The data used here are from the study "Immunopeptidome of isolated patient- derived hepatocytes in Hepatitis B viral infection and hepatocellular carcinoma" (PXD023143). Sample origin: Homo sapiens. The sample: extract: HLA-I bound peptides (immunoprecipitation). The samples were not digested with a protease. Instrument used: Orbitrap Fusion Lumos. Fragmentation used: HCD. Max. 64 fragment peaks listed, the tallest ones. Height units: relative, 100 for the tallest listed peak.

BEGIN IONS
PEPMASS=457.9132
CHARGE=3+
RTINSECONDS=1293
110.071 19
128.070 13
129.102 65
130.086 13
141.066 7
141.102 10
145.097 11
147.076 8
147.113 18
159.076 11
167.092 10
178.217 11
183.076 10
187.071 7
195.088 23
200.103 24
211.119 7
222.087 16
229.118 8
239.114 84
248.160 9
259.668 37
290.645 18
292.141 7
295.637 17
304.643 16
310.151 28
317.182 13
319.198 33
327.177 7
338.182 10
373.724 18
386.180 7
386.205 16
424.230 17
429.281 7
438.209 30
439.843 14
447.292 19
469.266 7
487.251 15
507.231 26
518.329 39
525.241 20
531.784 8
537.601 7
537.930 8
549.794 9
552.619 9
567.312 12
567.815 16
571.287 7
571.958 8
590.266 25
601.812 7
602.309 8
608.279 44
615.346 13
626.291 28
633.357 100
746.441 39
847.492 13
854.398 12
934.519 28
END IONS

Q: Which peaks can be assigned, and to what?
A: 147.113 -> y1 +K; 248.160 -> y2 +T; 319.198 -> y3 +A; 447.292 -> y4 +K; 518.329 -> y5 +A; 259.668 -> y5²⁺; 633.357 -> y6 +D; 317.182 -> y6²⁺; 746.441 -> y7 +L; 373.724 -> y7²⁺; 847.492 -> y8 +T; 934.519 -> y9 +S; 567.312 -> y11²⁺ +AQ; 424.230 -> y12³⁺ +H; 239.114 -> b2 +TH; 310.151 -> b3 +A; 438.209 -> b4 +Q; 525.241 -> b5 +S; 626.291 -> b6 +T; 854.398 -> b8 +LD; 129.102 -> y1-H2O; 130.086 -> y1-NH3; 429.281 -> y4-H2O; 615.346 -> y6-H2O; 292.141 -> b3-H2O; 507.231 -> b5-H2O; 608.279 -> b6-H2O; 304.643 -> b6-H2O²⁺; 211.119 -> a2; 159.076 -> internal DA-CO; 187.071 -> internal DA; 200.103 -> internal AQ; 229.118 -> internal LD; 386.205 -> internal DAKA; 110.071 -> H immonium; 567.815 -> y11²⁺ iso1

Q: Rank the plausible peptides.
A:
1. THAQSTLDAKATK [99%]